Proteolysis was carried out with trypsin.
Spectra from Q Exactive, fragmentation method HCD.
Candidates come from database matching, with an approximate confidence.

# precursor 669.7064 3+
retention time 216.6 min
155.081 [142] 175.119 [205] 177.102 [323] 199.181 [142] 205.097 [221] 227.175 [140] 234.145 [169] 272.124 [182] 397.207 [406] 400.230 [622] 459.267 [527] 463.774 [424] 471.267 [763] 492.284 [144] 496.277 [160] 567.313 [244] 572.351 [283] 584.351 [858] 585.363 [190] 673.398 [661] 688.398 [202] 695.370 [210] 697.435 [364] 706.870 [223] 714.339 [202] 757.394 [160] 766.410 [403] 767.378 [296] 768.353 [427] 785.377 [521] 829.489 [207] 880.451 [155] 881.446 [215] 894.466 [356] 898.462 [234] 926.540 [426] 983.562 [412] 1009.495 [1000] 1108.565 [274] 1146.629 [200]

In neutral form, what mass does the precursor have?
2006.097 Da [(m/z − 1.00728) × 3].

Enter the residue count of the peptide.
19 amino acid residues.

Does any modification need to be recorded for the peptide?
No modification to report.

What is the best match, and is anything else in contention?
GFETSILLYGPGVTLGVQR, firm, 99%

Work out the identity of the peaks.
673.398 -> y6 | 459.267 -> y4 | 926.540 -> y9 | 463.774 -> y9^2+ | 983.562 -> y10 | 177.102 -> a2 | 572.351 -> y5 | 205.097 -> b2 | 829.489 -> y8 | 175.119 -> y1 | 1146.629 -> y11 | 492.284 -> y10^2+

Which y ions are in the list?
y1, y4, y5, y6, y8, y9, y10 and y11.

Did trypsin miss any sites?
No, none.

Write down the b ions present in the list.
b2.

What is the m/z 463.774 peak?
That peak, m/z 463.774, is y9^2+: the last 9 residues (PGVTLGVQR), charge 2+.